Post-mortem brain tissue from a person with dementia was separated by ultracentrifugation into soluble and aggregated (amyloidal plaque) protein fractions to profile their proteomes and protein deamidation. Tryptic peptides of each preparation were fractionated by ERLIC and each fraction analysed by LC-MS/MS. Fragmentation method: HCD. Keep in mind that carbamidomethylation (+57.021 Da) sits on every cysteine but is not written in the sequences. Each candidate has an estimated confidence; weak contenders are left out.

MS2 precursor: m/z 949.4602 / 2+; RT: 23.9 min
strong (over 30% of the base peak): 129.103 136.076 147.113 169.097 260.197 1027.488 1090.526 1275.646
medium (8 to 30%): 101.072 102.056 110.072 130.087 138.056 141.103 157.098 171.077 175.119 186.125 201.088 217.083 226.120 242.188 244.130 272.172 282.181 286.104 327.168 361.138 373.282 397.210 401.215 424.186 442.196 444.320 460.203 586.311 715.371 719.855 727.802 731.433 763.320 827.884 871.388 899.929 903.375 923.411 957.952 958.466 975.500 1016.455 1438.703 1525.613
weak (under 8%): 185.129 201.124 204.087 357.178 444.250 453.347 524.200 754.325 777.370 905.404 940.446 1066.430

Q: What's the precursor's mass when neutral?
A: Subtract 1.00728 from the m/z and multiply the result by 2: 1896.906 Da.

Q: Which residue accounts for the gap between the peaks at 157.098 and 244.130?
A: The difference is 87.032, which corresponds to serine (S), residue mass 87.032.

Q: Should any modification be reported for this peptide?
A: None to report.

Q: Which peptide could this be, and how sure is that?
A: VGSTDYGKDEDSAEALLK [90%]

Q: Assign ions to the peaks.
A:
| m/z | ion |
|---|---|
| 102.056 | imm E |
| 129.103 | a2 |
| 130.087 | y1-NH3 |
| 136.076 | imm Y |
| 147.113 | y1 |
| 157.098 | b2 |
| 185.129 | internal-AL |
| 186.125 | internal-GK |
| 201.088 | internal-AE |
| 217.083 | internal-TD |
| 226.120 | b3-H2O |
| 242.188 | y2-H2O |
| 244.130 | b3 |
| 260.197 | y2 |
| 327.168 | b4-H2O |
| 361.138 | internal-GSTD |
| 373.282 | y3 |
| 442.196 | b5-H2O |
| 444.320 | y4 |
| 460.203 | b5 |
| 719.855 | y13 2+ |
| 727.802 | b14 2+ |
| 731.433 | y7 |
| 754.325 | b15-H2O 2+ |
| 763.320 | b15 2+ |
| 777.370 | y14 2+ |
| 827.884 | y15 2+ |
| 899.929 | y17 2+ |
| 905.404 | b9-H2O |
| 923.411 | b9 |
| 940.446 | precursor-H2O 2+ |
| 958.466 | y9-NH3 |
| 975.500 | y9 |
| 1090.526 | y10 |
| 1275.646 | y12 |
| 1438.703 | y13 |
| 1525.613 | b15 |

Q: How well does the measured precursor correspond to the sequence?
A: The expected m/z is 949.4549, making the error +5.6 ppm.

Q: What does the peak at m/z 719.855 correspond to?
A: The peak at m/z 719.855 belongs to y13 2+, i.e. the last 13 residues (YGKDEDSAEALLK), charge 2+.

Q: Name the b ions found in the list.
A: b2, b3, b5, b9, b14 and b15.

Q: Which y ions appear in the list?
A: y1, y2, y3, y4, y7, y9, y10, y12, y13, y14, y15 and y17.